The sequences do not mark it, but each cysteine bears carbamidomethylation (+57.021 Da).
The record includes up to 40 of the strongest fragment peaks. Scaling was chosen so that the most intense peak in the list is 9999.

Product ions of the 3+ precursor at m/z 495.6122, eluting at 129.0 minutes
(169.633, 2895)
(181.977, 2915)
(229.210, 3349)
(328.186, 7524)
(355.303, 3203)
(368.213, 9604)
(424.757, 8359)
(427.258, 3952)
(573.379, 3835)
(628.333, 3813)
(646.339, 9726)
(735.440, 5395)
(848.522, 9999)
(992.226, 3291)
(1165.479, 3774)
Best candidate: VLDVVEALEAEGIK
Reliability: 60%
Interpreted peaks: 646.339 (y6) | 328.186 (b3) | 427.258 (b4) | 628.333 (y6-H2O)

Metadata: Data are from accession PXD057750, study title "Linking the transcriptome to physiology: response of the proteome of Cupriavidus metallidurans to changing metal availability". Sampled organism(s): Cupriavidus metallidurans CH34. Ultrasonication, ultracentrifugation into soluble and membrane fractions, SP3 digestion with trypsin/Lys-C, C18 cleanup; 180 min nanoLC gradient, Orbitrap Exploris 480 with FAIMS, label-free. The proteins were cleaved with trypsin. Peptides were fragmented with HCD and the spectra were recorded on Orbitrap Exploris 480.